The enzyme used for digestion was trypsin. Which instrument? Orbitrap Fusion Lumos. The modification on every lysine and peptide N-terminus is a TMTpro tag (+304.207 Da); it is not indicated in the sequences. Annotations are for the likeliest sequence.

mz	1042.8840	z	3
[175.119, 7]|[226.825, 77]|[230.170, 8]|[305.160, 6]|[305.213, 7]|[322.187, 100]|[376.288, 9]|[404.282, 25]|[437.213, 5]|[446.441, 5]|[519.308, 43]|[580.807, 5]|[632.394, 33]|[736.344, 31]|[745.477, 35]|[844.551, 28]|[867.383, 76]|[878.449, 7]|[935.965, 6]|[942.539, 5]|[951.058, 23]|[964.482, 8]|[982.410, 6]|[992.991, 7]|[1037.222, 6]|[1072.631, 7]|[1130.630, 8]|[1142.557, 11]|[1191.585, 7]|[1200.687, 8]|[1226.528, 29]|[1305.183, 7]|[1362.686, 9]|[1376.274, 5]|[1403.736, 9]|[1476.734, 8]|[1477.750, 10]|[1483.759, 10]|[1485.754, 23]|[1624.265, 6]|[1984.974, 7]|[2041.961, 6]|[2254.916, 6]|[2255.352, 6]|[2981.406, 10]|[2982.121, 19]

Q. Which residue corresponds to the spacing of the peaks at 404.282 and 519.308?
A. A gap of 115.026 fits aspartate (D), residue mass 115.027.

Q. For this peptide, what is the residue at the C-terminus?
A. Arginine [R].

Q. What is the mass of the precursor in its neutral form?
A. 3125.630 Da, found by subtracting 1.00728 from the m/z and multiplying the difference by 3.

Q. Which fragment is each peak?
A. 175.119 -> y1 +R, 322.187 -> y2 +F, 437.213 -> y3 +D, 736.344 -> y6 +PMA, 867.383 -> y7 +M, 982.410 -> y8 +D, 1226.528 -> y10 +PF, 878.449 -> y12 2+ +PK, 1191.585 -> y20 2+, 404.282 -> b1 +V, 519.308 -> b2 +D, 632.394 -> b3 +I, 745.477 -> b4 +L, 844.551 -> b5 +V, 1072.631 -> b7 +NN, 1200.687 -> b9 +AG, 951.058 -> b14 2+, 1130.630 -> b17 2+ +PFD, 305.160 -> y2-NH3, 942.539 -> b14-NH3 2+, 376.288 -> a1, 305.213 -> tag ion

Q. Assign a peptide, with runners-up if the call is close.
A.
1) VDILVNNAGGGGPKPFDMPMADFR: almost certain

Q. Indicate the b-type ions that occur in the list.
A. b1, b2, b3, b4, b5, b7, b9, b14 and b17.